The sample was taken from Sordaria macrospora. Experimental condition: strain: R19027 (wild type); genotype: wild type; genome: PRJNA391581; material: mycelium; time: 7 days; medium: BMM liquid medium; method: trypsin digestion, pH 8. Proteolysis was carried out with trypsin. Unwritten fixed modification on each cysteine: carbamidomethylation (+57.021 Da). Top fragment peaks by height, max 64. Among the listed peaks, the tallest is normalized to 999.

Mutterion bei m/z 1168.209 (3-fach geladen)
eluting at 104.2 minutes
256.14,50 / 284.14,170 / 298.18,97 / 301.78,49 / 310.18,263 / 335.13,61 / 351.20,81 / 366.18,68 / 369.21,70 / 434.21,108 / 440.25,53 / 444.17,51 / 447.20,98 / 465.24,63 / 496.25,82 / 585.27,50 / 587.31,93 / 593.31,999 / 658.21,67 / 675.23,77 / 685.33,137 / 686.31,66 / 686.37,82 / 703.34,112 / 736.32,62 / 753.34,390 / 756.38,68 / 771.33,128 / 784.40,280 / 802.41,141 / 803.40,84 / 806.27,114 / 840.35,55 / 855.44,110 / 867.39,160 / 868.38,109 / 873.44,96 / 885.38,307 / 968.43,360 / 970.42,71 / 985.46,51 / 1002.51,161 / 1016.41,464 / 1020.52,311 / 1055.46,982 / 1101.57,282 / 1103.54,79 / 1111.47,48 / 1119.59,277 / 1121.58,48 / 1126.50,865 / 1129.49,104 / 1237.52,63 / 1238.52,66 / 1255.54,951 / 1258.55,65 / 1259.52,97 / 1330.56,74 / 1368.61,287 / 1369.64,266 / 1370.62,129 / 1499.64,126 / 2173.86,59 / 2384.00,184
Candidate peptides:
  VGYNPATVAFVPISGFN[Ammonia-loss]GDNMLEASTNCPWYK	outside chance
  VGYNPATVAFVPISGFNGDN[Ammonia-loss]MLEASTNCPWYK	outside chance
The site of the modification is ambiguous.
Peak labels, assuming the first: 310.18 y(2), 496.25 y(3), 593.31 y(4), 753.34 y(5), 867.39 y(6), 968.43 y(7), 1055.46 y(8), 1126.50 y(9), 1255.54 y(10), 1368.61 y(11), 1499.64 y(12), 2173.86 y(19), 2384.00 y(21), 434.21 b(4), 703.34 b(7), 802.41 b(8), 873.44 b(9), 1020.52 b(10), 1119.59 b(11), 736.32 y(5)-NH3, 1237.52 y(10)-H2O, 1238.52 y(10)-NH3, 585.27 b(6)-NH3, 685.33 b(7)-H2O, 686.31 b(7)-NH3, 784.40 b(8)-H2O, 855.44 b(9)-H2O, 1002.51 b(10)-H2O, 1101.57 b(11)-H2O, 256.14 internal-PW-CO, 284.14 internal-PW, 298.18 internal-PIS, 335.13 internal-GYN, 369.21 internal-PATV, 440.25 internal-PATVA, 444.17 internal-CPW, 447.20 internal-PWY, 587.31 internal-PATVAF